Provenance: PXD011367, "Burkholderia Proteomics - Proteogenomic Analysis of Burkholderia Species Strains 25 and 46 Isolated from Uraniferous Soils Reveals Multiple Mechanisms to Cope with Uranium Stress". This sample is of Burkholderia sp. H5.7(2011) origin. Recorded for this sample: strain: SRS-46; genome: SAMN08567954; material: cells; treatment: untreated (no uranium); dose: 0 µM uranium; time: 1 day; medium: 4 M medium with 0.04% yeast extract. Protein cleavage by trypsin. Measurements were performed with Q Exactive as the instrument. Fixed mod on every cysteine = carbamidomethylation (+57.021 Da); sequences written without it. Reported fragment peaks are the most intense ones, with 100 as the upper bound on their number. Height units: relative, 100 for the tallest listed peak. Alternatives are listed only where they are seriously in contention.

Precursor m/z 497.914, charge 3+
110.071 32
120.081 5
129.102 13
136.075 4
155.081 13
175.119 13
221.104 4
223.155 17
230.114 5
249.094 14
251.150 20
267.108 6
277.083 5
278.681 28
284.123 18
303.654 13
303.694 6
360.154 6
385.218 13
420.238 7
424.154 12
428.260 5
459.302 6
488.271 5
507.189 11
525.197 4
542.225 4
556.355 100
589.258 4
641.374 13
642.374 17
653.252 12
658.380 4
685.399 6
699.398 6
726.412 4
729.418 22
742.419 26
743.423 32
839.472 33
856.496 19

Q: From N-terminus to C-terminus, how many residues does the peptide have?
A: Residue count: 13.

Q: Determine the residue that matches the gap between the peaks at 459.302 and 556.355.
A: The observed gap, 97.053, agrees with the residue mass of proline (P), 97.053.

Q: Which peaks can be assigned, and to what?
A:
m/z 556.355: y5
m/z 839.472: y8
m/z 278.681: y5^2
m/z 742.419: y7
m/z 284.123: internal PGE
m/z 129.102: y1-18
m/z 155.081: internal PG
m/z 653.252: b5
m/z 424.154: b3
m/z 507.189: b4-18
m/z 420.238: y8^2
m/z 459.302: y4
m/z 685.399: y6
m/z 360.154: b3-64
m/z 277.083: b2
m/z 120.081: immonium F
m/z 230.114: internal TQ
m/z 589.258: b5-64
m/z 525.197: b4

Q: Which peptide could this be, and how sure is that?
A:
1) M(ox)EFTQPGEPGRVK, 0.99

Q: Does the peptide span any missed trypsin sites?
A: Total missed: 1 (after R11).

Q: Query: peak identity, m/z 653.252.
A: The ion observed at m/z 653.252 is b5. It represents the first 5 residues (MEFTQ), charge 1+.

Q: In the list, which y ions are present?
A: y4, y5, y6, y7 and y8.

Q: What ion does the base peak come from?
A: Identity of m/z 556.355: y5 - the last 5 residues (PGRVK), charge 1+.